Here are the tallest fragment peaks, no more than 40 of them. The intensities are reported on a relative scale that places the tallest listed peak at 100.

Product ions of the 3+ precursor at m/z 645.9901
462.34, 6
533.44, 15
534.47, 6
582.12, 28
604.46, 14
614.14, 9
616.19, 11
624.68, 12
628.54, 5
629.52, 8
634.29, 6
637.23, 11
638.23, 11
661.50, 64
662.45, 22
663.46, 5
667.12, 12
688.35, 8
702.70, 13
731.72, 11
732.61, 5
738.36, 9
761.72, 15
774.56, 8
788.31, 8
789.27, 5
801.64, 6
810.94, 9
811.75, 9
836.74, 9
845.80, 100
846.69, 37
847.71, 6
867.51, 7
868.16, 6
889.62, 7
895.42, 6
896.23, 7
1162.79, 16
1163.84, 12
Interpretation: FVDISKEDLDLGAADEAK
Confidence: 99%
Close rivals: none
Modifications: none; Theoretical neutral mass: 1934.9473 Da; Share of listed intensity explained: 65%; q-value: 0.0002; Observed mass: 1934.948 Da; Residues the ladder does not order: F1-V2, S5-L9, D15-K18
What each peak is:
462.34, 6 = y4
533.44, 15 = y5
534.47, 6 = none
582.12, 28 = b10^2+
604.46, 14 = y6
614.14, 9 = none
616.19, 11 = none
624.68, 12 = none
628.54, 5 = none
629.52, 8 = b11-H2O^2+
634.29, 6 = none
637.23, 11 = none
638.23, 11 = none
661.50, 64 = y7
662.45, 22 = y7 13C
663.46, 5 = none
667.12, 12 = b12^2+
688.35, 8 = none
702.70, 13 = b13^2+
731.72, 11 = y14^2+
732.61, 5 = none
738.36, 9 = b14^2+
761.72, 15 = none
774.56, 8 = y8
788.31, 8 = y15^2+
789.27, 5 = none
801.64, 6 = b7-H2O
810.94, 9 = none
811.75, 9 = none
836.74, 9 = y16-H2O^2+
845.80, 100 = y16^2+
846.69, 37 = none
847.71, 6 = none
867.51, 7 = none
868.16, 6 = none
889.62, 7 = y9
895.42, 6 = none
896.23, 7 = none
1162.79, 16 = b10
1163.84, 12 = b10 13C

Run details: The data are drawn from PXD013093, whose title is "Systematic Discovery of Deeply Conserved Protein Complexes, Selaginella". Organism(s): Selaginella moellendorffii. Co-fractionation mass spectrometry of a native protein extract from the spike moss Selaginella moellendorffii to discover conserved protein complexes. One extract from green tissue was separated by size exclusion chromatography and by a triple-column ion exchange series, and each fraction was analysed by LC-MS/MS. Experimental condition: run type: fraction series; material: green tissue; extract: native protein extract, size exclusion chromatography; fraction: SEC fraction 06. The peptides come from proteins digested with trypsin. The instrument used was Orbitrap Fusion Lumos. Fragment masses are of low resolution, good to about 0.5 m/z.